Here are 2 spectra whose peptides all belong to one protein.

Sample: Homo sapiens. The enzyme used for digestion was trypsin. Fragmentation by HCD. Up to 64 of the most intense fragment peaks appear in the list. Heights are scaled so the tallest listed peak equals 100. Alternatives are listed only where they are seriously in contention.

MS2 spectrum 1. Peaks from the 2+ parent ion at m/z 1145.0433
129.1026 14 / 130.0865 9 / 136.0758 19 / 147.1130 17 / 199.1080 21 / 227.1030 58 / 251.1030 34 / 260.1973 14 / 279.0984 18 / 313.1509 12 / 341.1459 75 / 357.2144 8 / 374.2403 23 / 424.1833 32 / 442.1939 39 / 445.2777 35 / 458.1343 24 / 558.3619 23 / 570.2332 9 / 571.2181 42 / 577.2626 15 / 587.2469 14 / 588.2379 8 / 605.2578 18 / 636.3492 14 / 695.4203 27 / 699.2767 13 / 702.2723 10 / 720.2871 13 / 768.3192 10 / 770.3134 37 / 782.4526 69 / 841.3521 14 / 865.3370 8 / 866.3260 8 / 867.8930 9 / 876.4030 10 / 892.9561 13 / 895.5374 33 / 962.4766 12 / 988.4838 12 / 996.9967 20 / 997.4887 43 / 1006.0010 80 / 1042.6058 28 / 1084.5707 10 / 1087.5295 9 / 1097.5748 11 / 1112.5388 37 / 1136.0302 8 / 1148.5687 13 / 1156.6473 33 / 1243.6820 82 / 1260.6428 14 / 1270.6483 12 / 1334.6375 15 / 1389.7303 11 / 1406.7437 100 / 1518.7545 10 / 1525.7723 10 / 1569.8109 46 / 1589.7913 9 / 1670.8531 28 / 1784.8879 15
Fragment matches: 129.1026 (y_1-H2O) | 130.0865 (y_1-NH3) | 136.0758 (immonium Y) | 147.1130 (y_1) | 199.1080 (int(PE-CO)) | 227.1030 (int(PE)) | 251.1030 (a_2) | 260.1973 (y_2) | 279.0984 (b_2) | 341.1459 (int(PEN)) | 357.2144 (y_3-NH3) | 374.2403 (y_3) | 442.1939 (int(PENT)) | 445.2777 (y_4) | 558.3619 (y_5) | 605.2578 (int(PENTY)) | 695.4203 (y_6) | 702.2723 (b_6-H2O) | 720.2871 (b_6) | 768.3192 (int(PENTYY)) | 782.4526 (y_7) | 865.3370 (b_7-H2O) | 866.3260 (b_7-NH3) | 892.9561 (y_15++) | 895.5374 (y_8) | 996.9967 (y_17-H2O++) | 997.4887 (y_17-NH3++) | 1006.0010 (y_17++) | 1042.6058 (y_9) | 1087.5295 (y_18++) | 1156.6473 (y_10) | 1243.6820 (y_11) | 1389.7303 (y_12-NH3) | 1406.7437 (y_12) | 1569.8109 (y_13) | 1670.8531 (y_14) | 1784.8879 (y_15)
Candidate: N[+0.9840]YPENTYYSNFISHLANIK (confidence 0.99)

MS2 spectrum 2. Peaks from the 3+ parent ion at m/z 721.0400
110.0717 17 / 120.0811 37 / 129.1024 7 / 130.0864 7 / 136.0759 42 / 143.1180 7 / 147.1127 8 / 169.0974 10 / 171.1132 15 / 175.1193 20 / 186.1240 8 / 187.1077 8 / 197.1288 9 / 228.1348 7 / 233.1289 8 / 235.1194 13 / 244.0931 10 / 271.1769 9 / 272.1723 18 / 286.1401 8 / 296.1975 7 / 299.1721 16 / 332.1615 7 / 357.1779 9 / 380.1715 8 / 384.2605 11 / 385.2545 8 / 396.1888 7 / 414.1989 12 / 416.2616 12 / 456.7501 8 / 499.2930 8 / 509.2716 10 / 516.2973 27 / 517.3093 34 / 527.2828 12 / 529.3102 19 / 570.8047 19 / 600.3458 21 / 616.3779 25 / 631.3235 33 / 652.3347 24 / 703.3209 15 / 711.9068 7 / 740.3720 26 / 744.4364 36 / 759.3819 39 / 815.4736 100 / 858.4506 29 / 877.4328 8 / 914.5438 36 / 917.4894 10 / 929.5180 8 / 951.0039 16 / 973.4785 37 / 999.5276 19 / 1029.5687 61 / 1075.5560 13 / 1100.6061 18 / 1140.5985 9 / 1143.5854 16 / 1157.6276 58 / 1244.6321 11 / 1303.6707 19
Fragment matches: 136.0759 (immonium Y) | 175.1193 (y_1) | 233.1289 (a_2) | 272.1723 (y_2) | 286.1401 (int(GLD)) | 385.2545 (y_3) | 516.2973 (y_4) | 631.3235 (y_5) | 652.3347 (b_12++) | 759.3819 (y_6) | 858.4506 (y_7) | 917.4894 (b_8) | 951.0039 (y_17++) | 973.4785 (y_8) | 999.5276 (y_18++) | 1075.5560 (b_10) | 1143.5854 (y_10) | 1244.6321 (y_11) | 1303.6707 (b_12)
Candidate: YPGQRTTLTGLDVQDMLPR (confidence 0.99)

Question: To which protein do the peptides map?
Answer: Carbonic anhydrase 6 (CA6, P23280).

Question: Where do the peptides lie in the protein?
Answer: NYPENTYYSNFISHLANIK (170-188), YPGQRTTLTGLDVQDMLPR (189-207).

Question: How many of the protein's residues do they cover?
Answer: Coverage by residue: 38 of 308 (12%).